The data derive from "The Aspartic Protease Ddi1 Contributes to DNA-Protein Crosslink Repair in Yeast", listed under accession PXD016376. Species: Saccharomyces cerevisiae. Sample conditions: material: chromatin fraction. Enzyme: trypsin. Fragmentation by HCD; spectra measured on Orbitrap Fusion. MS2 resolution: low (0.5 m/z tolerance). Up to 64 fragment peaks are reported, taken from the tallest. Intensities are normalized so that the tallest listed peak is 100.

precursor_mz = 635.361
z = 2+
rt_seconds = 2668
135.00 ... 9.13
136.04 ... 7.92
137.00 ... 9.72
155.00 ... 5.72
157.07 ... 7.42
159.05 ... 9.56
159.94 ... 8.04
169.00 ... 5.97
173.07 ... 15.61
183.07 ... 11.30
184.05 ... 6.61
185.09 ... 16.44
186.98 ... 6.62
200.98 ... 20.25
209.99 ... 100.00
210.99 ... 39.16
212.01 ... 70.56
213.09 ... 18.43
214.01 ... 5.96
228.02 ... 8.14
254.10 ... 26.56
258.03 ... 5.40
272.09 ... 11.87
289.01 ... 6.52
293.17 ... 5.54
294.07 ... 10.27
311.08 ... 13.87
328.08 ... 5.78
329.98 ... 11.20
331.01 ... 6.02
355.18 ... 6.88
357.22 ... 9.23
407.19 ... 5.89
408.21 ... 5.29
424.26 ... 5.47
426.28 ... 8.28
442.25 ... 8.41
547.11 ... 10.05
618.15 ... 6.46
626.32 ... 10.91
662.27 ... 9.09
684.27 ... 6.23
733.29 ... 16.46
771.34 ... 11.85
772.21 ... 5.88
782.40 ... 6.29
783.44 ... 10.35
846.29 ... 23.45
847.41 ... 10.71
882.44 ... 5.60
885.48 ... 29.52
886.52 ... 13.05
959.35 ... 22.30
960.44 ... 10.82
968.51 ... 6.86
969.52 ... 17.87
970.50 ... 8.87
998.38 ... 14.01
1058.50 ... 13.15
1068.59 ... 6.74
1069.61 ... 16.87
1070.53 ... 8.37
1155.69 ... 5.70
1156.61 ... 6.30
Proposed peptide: LSALNSEISSLK[Label:13C(6)15N(2)] [99%]
Molecular formula: C48[13C]6H96N12[15N]2O20 | Explained intensity: 30% | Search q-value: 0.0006 | Protein match: Structural maintenance of chromosomes protein 1 (SMC1, P32908) | Position in protein: 256-267
Assigned peaks:
  885.48 y8
  254.10 b3-H2O
  200.98 b2
  1069.61 y10
  173.07 a2
  998.38 y9
  886.52 y8 isotope
  272.09 b3
  771.34 y7
  183.07 b2-H2O
  626.32 precursor-H2O++
  137.00 y1-H2O
  357.22 a4
  442.25 y4
  1070.53 y10 isotope
  355.18 y3
  1156.61 y11
  684.27 y6
  772.21 y7 isotope
  155.00 y1
  424.26 y4-H2O